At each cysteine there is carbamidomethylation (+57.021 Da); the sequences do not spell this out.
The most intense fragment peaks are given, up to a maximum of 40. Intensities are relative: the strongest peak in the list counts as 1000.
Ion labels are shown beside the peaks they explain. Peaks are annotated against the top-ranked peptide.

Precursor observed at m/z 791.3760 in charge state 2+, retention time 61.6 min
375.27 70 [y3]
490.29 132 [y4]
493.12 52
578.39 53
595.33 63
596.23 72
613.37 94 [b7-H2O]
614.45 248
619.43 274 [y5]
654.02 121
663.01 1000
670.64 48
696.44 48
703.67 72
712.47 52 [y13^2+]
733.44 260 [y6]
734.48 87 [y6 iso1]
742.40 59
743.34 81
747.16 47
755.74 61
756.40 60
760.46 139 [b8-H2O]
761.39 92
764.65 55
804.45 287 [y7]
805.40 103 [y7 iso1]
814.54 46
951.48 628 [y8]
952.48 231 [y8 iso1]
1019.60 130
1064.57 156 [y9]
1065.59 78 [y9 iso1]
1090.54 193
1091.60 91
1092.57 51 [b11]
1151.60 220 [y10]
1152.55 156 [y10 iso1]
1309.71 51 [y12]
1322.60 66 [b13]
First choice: ASNGTSLFANEDDLK
Estimated probability: 99%
Theoretical neutral mass: 1580.7318 Da
Precursor error: +3.5 ppm
Cleavages seen: 11 of 14
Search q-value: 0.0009
Neutral mass: 1580.737 Da
Residues whose order the peaks leave open: A1-S2, G4-T5, L14-K15

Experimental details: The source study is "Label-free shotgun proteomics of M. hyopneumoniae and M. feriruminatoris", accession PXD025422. The study covers Mesomycoplasma hyopneumoniae 232 and Mycoplasma feriruminatoris. Sample conditions: strain: 232; material: cells; medium: Hayflick medium without glucose with 0.5% sodium pyruvate; time: 48 h growth. Digestion: trypsin. Instrument: LTQ Orbitrap Velos; fragmentation: CID. The fragment scans are low resolution (about ±0.5 m/z).